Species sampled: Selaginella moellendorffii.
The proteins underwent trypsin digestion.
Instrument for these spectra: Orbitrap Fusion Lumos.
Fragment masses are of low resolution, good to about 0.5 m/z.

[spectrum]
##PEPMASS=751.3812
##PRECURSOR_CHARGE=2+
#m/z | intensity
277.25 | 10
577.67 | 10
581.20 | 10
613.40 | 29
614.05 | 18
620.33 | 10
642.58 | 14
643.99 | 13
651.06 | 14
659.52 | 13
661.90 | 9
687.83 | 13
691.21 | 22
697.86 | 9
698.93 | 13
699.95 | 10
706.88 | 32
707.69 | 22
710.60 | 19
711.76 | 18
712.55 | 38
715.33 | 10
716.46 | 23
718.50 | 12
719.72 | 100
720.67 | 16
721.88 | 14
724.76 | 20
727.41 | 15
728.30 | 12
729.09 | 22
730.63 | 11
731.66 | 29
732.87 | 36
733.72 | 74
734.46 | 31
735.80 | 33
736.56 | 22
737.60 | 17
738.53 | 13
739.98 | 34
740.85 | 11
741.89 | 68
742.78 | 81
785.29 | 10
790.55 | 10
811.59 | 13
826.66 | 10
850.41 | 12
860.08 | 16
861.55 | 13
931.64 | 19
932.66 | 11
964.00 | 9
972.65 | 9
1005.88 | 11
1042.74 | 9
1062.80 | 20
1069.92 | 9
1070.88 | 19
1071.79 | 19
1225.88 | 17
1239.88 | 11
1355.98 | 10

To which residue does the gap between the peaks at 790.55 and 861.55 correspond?
The step is 71.00; alanine (A) has residue mass 71.04 and matches it.

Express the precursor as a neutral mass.
1500.748 Da, obtained as 2 × (m/z − 1.00728).

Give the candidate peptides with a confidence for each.
  YIYGGHVAAYM[Oxidation]LK (0.99)

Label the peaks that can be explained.
277.25 (b2) | 712.55 (y6) | 742.78 (parent-18^2+) | 790.55 (b7) | 811.59 (y7) | 861.55 (b8) | 931.64 (y8-17) | 1005.88 (y9) | 1062.80 (y10) | 1225.88 (y11)

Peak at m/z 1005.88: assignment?
The identity of the m/z 1005.88 peak is y9: the last 9 residues (GHVAAYMLK), charge 1+.

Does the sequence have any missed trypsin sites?
It has none.

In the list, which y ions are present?
y6, y7, y9, y10 and y11.